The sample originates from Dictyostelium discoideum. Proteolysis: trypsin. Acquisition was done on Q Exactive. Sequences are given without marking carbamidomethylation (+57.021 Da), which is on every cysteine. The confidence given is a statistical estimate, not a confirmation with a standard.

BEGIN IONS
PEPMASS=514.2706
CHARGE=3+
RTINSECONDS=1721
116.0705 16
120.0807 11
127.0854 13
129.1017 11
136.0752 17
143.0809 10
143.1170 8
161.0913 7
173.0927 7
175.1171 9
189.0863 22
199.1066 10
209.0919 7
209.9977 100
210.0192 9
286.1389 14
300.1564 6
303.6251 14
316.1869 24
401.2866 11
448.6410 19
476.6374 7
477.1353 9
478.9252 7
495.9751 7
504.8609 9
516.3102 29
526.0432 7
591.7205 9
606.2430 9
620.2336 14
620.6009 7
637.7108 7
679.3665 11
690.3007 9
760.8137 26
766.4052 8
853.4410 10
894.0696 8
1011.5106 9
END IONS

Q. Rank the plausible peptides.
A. TSNKVGTSSYDIIR [99%]

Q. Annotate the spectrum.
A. y1 (175.1171), y3 (401.2866), y4 (516.3102), y5 (679.3665), y6 (766.4052), y7 (853.4410), y9 (1011.5106), b2 (189.0863), a2 (161.0913), imm Y (136.0752)

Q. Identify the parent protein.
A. Peptidase C39-like domain-containing protein (DDB_G0269716, Q55DB1), residues 69 to 82.